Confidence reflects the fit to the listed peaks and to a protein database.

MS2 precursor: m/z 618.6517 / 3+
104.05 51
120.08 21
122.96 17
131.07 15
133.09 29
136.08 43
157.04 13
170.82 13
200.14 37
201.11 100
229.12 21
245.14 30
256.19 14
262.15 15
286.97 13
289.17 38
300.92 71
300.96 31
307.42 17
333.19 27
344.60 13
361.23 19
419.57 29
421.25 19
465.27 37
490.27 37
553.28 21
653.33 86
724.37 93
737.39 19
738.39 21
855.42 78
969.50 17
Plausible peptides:
1) EVVNEIAMLMAYEVSR | strong, 90%
Modified residues: none | Formula: C80H132N20O26S2 | Precursor mass error: +14.5 ppm | Backbone bonds with an ion: 7 of 15 | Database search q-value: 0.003 | Neutral mass: 1852.933 Da
Identified fragments: 104.05 [immonium M], 136.08 [immonium Y], 229.12 [b2], 262.15 [y2], 361.23 [y3], 490.27 [y4], 553.28 [b5-H2O], 653.33 [y5], 724.37 [y6], 737.39 [b7-H2O], 855.42 [y7]

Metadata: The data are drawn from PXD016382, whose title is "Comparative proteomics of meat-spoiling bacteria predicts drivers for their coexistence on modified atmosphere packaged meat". Recorded for this sample: material: bacterial cells; medium: meat simulation medium; time: exponential growth phase. Proteolysis was carried out with trypsin. MS2 spectra: HCD, acquired on Q Exactive HF-X.